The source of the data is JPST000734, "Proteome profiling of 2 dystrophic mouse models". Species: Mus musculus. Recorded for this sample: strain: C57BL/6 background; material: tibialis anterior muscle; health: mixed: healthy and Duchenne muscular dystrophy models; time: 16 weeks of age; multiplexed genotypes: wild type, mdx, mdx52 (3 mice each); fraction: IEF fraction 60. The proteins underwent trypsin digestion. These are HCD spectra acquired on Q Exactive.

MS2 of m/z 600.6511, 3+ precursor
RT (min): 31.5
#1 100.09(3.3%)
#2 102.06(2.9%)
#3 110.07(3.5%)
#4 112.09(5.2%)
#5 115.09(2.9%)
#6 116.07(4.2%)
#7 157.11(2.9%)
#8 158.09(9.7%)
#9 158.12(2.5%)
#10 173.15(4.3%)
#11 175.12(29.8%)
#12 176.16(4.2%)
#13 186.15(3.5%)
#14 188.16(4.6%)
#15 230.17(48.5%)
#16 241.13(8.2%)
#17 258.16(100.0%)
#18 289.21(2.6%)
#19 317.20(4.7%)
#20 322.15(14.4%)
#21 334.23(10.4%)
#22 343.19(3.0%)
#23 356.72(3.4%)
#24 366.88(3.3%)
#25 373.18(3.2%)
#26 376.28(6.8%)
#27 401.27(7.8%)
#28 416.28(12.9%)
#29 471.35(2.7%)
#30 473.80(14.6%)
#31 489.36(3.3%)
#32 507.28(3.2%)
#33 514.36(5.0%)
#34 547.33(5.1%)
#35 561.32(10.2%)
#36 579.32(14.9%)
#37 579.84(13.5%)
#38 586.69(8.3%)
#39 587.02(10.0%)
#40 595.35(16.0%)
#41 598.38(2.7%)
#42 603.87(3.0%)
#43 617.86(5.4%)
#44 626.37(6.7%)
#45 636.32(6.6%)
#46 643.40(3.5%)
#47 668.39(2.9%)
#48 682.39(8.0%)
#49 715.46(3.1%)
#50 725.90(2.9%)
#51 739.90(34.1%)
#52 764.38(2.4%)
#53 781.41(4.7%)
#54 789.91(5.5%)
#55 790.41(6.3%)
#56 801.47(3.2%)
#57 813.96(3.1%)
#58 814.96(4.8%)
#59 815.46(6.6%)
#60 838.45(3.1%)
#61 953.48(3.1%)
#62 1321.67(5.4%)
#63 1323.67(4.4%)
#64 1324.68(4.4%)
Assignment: (tmt)-SW(kyn)EQK(tmt)LEDM(ox)R (0.90)
Modified residues: a TMT 6/10/11-plex tag on the N-terminus, oxidation to kynurenine on W2, a TMT 6/10/11-plex tag on K5 and oxidation on M9
Monoisotopic mass: 1798.9289 Da
Matched intensity: 56%
Bond coverage: 9 of 9
Observed mass: 1798.931 Da
Annotation: 102.06 (immonium E) | 112.09 (immonium R-NH3) | 157.11 (y1-H2O) | 158.09 (y1-NH3) | 175.12 (y1) | 230.17 (tag ion) | 258.16 (y2-CH4SO) | 289.21 (a1) | 317.20 (b1) | 322.15 (y2) | 373.18 (y3-CH4SO) | 507.28 (b2) | 561.32 (b5^2) | 579.32 (precursor-CH4SO^3) | 617.86 (b6^2) | 636.32 (b3) | 682.39 (b7^2) | 739.90 (b8^2) | 764.38 (b4)